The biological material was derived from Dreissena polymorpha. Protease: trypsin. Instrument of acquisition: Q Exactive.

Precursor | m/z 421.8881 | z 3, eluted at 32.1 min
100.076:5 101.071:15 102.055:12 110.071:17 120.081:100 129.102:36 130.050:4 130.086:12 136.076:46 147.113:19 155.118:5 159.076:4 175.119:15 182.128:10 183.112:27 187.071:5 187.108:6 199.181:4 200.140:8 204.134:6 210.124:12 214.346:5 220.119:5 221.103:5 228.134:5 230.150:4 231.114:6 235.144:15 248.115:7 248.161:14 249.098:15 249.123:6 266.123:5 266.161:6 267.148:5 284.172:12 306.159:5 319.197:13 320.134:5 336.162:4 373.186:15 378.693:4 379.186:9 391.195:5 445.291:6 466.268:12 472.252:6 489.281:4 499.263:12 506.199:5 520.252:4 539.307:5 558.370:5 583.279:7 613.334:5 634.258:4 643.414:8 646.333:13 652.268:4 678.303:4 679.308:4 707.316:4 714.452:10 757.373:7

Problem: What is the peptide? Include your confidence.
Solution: QVYVQFSQHK
Estimated confidence: 0.99

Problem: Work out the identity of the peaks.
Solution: 101.071 is a1, 110.071 is Imm-H, 120.081 is Imm-F, 129.102 is y1-H2O, 130.086 is y1-NH3, 136.076 is Imm-Y, 147.113 is y1, 200.140 is a2, 210.124 is b2-H2O, 228.134 is b2, 266.161 is y2-H2O, 267.148 is y2-NH3, 284.172 is y2, 373.186 is b3-H2O, 378.693 is y6-H2O 2+, 379.186 is y6-NH3 2+, 391.195 is b3, 472.252 is b4-H2O, 499.263 is y4, 646.333 is y5
Probably mixed in: QHAEGEFFATK [z=3] - 248.161 is y2, 266.123 is b2, 319.197 is y3, 466.268 is y4, 613.334 is y5, 652.268 is b6